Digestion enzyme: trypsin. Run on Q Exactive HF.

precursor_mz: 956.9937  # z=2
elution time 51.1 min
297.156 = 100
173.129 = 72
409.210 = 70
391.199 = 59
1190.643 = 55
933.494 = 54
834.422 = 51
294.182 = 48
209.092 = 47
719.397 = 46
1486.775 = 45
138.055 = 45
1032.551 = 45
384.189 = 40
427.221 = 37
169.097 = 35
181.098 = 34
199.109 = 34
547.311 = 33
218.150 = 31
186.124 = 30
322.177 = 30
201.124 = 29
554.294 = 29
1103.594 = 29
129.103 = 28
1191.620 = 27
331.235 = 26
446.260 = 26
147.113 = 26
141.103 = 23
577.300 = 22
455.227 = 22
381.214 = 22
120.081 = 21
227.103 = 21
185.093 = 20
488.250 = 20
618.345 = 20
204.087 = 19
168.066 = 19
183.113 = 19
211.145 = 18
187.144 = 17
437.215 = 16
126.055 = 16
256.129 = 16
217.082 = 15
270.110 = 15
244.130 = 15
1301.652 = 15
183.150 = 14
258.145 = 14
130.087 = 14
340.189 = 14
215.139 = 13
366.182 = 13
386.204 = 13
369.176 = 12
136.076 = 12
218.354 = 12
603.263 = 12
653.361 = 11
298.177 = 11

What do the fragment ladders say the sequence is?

Precursor record: m/z 956.9937 | charge 2+ | neutral mass 1911.973 Da.

y-ion ladder, read starting at the C-terminus, from H2O plus a proton (19.018):
y1 147.113: +128.095 = K
y2 218.150: +71.037 = A
y3 331.235: +113.085 = L/I
y4 446.260: +115.025 = D
y5 547.311: +101.051 = T
y6 618.345: +71.034 = A
y7 719.397: +101.052 = T
y8 834.422: +115.025 = D
y9 933.494: +99.072 = V
y10 1032.551: +99.057 = V
y11 1103.594: +71.043 = A
y12 1190.643: +87.049 = S
y ion 1486.775: +296.132 = a gap of unknown composition
Interval from the last y ion to the full peptide (MH+): 426.21 = a gap of unknown composition

Stepping through the b ions from the N-terminus, beginning from a proton (1.007):
b2 227.103: +226.096 = a gap that may be E + P (this step gives no order)
b3 340.189: +113.086 = L/I
b4 427.221: +87.032 = S

The steps fix <gap 226.096>LS<gap 296.132>SAVVDTATDLAK, where a mass stands for residues that they leave open. L stands for leucine or isoleucine, which have the same mass.

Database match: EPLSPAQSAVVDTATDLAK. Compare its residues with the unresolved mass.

226.096 Da is EP, whose residues add up to 226.095.
296.132 Da is PAQ, whose residues add up to 296.148.
Total: 1911.979 Da calculated, 1911.973 Da from the precursor.

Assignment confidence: near certain, 99%
Labelled peaks:
| m/z | ion |
|---|---|
| 129.103 | y1-H2O |
| 130.087 | y1-NH3 |
| 141.103 | internal PA-CO |
| 147.113 | y1 |
| 169.097 | internal PA |
| 183.150 | internal PL-CO |
| 185.093 | internal SP |
| 199.109 | a2 |
| 201.124 | y2-NH3 |
| 209.092 | b2-H2O |
| 211.145 | internal PL |
| 217.082 | internal DT |
| 218.150 | y2 |
| 227.103 | b2 |
| 256.129 | internal SPA |
| 258.145 | internal SAV |
| 297.156 | internal PAQ |
| 298.177 | internal PLS |
| 322.177 | b3-H2O |
| 331.235 | y3 |
| 340.189 | b3 |
| 384.189 | internal SPAQ |
| 386.204 | internal QSAV |
| 409.210 | b4-H2O |
| 427.221 | b4 |
| 446.260 | y4 |
| 455.227 | internal PAQSA |
| 547.311 | y5 |
| 554.294 | internal PAQSAV |
| 577.300 | b6-H2O |
| 618.345 | y6 |
| 719.397 | y7 |
| 834.422 | y8 |
| 933.494 | y9 |
| 1032.551 | y10 |
| 1103.594 | y11 |
| 1190.643 | y12 |
| 1301.652 | y13-NH3 |
| 1486.775 | y15 |